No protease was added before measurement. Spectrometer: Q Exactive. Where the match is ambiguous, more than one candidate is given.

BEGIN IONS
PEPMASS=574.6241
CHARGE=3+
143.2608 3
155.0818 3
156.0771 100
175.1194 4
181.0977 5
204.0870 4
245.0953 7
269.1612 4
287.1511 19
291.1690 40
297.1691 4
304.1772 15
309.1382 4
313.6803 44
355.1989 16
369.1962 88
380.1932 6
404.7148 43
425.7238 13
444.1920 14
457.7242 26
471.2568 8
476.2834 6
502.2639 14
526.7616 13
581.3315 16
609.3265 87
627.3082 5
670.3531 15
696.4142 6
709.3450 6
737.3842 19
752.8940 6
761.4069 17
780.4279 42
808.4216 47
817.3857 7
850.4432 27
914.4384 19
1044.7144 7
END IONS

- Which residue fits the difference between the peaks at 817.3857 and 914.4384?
  Here the gap is 97.0527, a match for proline (P) with its residue mass of 97.0528.

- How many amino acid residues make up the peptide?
  Peptide length = 15 residues.

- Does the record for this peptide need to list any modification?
  Yes. Mods: oxidation on M9.

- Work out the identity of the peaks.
  156.0771 = y1, 245.0953 = PM(ox) internal, 269.1612 = y2, 287.1511 = b2-NH3, 304.1772 = b2, 369.1962 = b6^2, 404.7148 = b7^2, 425.7238 = y8-CH4SO^2, 444.1920 = QAPM(ox) internal, 457.7242 = y8^2, 471.2568 = y4, 526.7616 = b9^2, 581.3315 = a5, 609.3265 = b5, 670.3531 = y6, 737.3842 = b6, 780.4279 = a7, 808.4216 = b7, 817.3857 = y7, 850.4432 = y8-CH4SO, 914.4384 = y8

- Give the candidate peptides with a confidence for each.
  FRPAHQAPM(ox)AQTTIH, 99%

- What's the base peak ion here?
  The annotation at m/z 156.0771 is y1, which stands for the last residue (H), charge 1+.

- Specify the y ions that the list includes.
  y1, y2, y4, y6, y7 and y8.

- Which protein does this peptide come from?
  Galectin-9 (Lgals9, O08573, Mus musculus), residues 182 to 196.